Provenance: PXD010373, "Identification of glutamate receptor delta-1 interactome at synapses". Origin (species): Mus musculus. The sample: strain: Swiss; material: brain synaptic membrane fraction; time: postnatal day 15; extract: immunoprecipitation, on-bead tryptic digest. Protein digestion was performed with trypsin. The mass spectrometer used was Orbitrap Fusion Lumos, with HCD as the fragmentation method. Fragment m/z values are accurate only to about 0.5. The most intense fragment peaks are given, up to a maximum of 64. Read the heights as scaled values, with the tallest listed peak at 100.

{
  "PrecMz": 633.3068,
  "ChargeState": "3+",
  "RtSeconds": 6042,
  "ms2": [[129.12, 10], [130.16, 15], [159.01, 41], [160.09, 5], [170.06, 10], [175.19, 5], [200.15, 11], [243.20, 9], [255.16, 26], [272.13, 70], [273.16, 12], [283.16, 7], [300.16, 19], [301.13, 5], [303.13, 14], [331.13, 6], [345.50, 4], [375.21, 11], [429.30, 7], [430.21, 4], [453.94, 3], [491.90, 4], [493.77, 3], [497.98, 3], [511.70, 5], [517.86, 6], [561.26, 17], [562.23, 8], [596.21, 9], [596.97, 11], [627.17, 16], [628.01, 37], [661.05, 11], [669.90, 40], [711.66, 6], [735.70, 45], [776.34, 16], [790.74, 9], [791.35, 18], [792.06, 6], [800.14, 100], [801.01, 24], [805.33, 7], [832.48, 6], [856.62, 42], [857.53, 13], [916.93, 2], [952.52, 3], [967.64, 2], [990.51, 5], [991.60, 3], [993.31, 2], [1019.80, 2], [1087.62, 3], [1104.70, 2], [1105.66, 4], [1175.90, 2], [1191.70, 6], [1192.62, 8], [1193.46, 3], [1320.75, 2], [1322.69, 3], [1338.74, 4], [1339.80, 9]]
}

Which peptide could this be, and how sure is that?
WLEMFSNWDKWLSR
Assignment confidence: 99%
Next best: n/a

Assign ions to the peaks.
175.19 [y1], 375.21 [y3], 561.26 [y4], 990.51 [y7], 331.13 [y7 3+], 1104.70 [y8], 1191.70 [y9], 1338.74 [y10], 669.90 [y10 2+], 735.70 [y11 2+], 800.14 [y12 2+], 856.62 [y13 2+], 300.16 [b2], 429.30 [b3], 776.34 [b6-H2O], 272.13 [a2], 596.21 [y9 2+ or b9-H2O 2+], 791.35 [y12-NH3 2+ or y12-H2O 2+], 159.01 [W immonium], 562.23 [y4 isotope], 991.60 [y7 isotope]

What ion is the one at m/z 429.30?
m/z 429.30 is assigned as b3, that is, the first 3 residues (WLE), charge 1+.

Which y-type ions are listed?
y1, y3, y4, y7, y8, y9, y10, y11, y12 and y13.

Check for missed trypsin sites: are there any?
The number of missed sites is 1: after K10.

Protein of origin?
TBC1 domain family member 10B (Tbc1d10b, Q8BHL3), residues 321 to 334.